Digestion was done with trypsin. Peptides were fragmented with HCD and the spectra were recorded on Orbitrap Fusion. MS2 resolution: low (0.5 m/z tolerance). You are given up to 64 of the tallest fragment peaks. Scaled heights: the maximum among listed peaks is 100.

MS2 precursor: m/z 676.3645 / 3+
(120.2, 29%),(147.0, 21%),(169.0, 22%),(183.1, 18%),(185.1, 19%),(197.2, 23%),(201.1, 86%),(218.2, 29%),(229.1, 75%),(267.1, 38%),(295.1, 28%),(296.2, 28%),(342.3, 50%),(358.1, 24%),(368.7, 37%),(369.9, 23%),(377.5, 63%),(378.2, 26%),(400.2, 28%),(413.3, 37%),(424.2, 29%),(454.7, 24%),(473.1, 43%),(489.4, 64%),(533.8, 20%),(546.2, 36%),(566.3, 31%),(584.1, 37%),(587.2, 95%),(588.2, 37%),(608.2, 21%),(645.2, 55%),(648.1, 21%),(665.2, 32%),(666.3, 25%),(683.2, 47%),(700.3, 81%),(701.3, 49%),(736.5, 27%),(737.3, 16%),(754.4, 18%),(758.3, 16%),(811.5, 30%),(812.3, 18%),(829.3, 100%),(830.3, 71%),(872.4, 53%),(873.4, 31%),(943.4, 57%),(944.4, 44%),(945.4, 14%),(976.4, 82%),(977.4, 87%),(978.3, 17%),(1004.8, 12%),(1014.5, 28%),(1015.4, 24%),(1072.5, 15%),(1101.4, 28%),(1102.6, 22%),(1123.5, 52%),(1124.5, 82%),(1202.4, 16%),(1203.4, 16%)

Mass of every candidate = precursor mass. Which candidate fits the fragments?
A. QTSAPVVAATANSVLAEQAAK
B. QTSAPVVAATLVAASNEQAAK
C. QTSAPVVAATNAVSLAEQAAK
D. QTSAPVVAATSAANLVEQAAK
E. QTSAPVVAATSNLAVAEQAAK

Option D, QTSAPVVAATSAANLVEQAAK.

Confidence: near certain, 99%
What each peak is: y1 147.0; y4-NH3 400.2; b10-H2O^2 454.7; b12-H2O^2 533.8; y5 546.2; b6 584.1; y6 645.2; b7-H2O 665.2; b7 683.2; b8 754.4; y7 758.3; y17-H2O^2 811.5; y8 872.4; y8+i 873.4; y9 943.4; y10 1014.5; y11 1101.4; y11+i 1102.6; y12 1202.4